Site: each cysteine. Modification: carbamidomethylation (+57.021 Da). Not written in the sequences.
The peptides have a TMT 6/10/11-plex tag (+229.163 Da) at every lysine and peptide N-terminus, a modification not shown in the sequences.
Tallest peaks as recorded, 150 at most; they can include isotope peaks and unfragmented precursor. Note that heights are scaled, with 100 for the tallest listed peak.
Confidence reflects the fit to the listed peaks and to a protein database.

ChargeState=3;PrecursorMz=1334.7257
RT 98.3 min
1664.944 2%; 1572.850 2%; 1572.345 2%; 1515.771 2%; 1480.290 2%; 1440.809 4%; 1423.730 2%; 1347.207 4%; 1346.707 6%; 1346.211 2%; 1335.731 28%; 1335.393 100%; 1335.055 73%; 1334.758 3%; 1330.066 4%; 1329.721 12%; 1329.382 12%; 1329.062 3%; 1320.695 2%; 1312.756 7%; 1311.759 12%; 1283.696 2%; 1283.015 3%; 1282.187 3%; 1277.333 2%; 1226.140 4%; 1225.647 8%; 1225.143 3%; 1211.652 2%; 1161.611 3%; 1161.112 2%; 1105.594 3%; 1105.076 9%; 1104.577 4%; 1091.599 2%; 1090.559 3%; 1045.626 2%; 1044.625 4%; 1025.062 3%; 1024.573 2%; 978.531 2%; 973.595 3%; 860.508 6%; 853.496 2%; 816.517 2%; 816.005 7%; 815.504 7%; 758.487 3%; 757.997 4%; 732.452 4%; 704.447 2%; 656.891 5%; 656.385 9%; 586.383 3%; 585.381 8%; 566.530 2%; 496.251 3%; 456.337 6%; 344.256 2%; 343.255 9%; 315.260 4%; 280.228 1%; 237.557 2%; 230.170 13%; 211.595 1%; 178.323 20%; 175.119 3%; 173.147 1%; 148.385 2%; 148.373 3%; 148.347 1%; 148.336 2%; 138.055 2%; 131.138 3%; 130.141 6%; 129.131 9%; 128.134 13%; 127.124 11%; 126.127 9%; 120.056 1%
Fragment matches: 175.12 (y1 +R) | 496.25 (y4 +GYT) | 1311.76 (y9) | 656.39 (y9 2+) | 1440.81 (y10 +E) | 343.26 (b1 +L) | 456.34 (b2 +L) | 585.38 (b3 +E) | 732.45 (b4 +F) | 860.51 (b5 +Q) | 973.60 (b6 +L) | 1044.63 (b7 +A) | 758.00 (b9 2+ +LK) | 815.50 (b10 2+ +D) | 1024.57 (b13 2+ +CEE) | 1104.58 (b14 2+ +C) | 1161.11 (b15 2+ +I) | 1225.14 (b16 2+ +Q) | 1346.21 (b18 2+ +LE) | 1664.94 (y12-NH3) | 315.26 (a1) | 1329.06 (precursor-NH3 3+) | 816.52 (int PTFIK) | 230.17 (whole tag) | 126.13 (reporter ion) | 127.12 (reporter ion) | 128.13 (reporter ion) | 129.13 (reporter ion) | 130.14 (reporter ion) | 131.14 (reporter ion) | 344.26 (b1 iso1) | 586.38 (b3 iso1) | 656.89 (y9 2+ iso1) | 816.01 (b10 2+ iso1) | 1045.63 (b7 iso1) | 1105.08 (b14 2+ iso1) | 1161.61 (b15 2+ iso1) | 1225.65 (b16 2+ iso1) | 1226.14 (b16 2+ iso2) | 1312.76 (y9 iso1) | 1346.71 (b18 2+ iso1) | 1347.21 (b18 2+ iso2)
What it could be:
1. LLEFQLALKDCEECIQLEPTFIKGYTR: secure, 99%
Share of listed intensity explained: 42%; Backbone bonds with an ion: 17 of 26; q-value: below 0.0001; Taxon: Homo sapiens; Observed mass: 4001.155 Da; Residues the ladder does not order: L8-K9, C11-E13, P19-K23, G24-T26

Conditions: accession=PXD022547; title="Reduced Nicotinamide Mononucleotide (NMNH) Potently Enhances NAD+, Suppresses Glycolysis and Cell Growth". This sample is of Homo sapiens origin. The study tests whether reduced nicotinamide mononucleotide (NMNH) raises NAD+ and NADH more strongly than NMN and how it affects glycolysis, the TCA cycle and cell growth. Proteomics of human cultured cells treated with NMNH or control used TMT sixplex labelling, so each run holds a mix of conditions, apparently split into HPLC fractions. Sample conditions: material: cultured cells. Proteolysis: trypsin. Precursors were fragmented using HCD; instrument: Orbitrap Fusion Lumos.